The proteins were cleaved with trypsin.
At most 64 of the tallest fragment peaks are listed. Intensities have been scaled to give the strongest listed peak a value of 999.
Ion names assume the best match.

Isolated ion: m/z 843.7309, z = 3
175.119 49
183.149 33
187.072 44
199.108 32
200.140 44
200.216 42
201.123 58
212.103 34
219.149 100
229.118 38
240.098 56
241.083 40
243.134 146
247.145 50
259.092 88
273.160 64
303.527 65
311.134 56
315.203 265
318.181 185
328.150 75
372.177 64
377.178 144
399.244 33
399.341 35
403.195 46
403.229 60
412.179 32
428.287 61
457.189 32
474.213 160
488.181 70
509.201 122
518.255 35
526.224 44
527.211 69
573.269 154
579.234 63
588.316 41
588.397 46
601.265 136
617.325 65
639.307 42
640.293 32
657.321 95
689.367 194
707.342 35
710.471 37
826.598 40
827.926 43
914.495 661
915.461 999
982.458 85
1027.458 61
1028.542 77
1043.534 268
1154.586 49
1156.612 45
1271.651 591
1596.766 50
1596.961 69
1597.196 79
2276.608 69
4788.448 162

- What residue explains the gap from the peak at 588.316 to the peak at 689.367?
  The distance between the peaks is 101.051, which fits the residue mass of threonine (T), 101.048.

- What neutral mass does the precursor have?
  By the relation M = (m/z − 1.00728) × 3, M is 2528.171 Da.

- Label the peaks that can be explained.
  915.46 -> y8 | 315.20 -> y3 | 689.37 -> y6 | 601.27 -> int(PETC[+57.0215]L) | 509.20 -> b5-H2O | 1028.54 -> y9 | 328.15 -> int(PET) | 488.18 -> int(PETC[+57.0215]) | 527.21 -> b5 | 372.18 -> int(LEE) | 428.29 -> y4 | 201.12 -> y2-NH3 | 240.10 -> b2 | 311.13 -> b3 | 200.14 -> y2-H2O | 588.32 -> y5 | 212.10 -> a2 | 640.29 -> b6 | 412.18 -> b4

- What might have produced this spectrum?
  [-17.0265]-QQATDLQQSM[+15.9949]LEELPETC[+57.0215]LPAK
Match confidence: 0.99
Other contenders: n/a

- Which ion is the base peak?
  You are looking at y8 at m/z 915.461, which corresponds to the last 8 residues (PETCLPAK), charge 1+.

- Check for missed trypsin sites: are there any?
  No, none.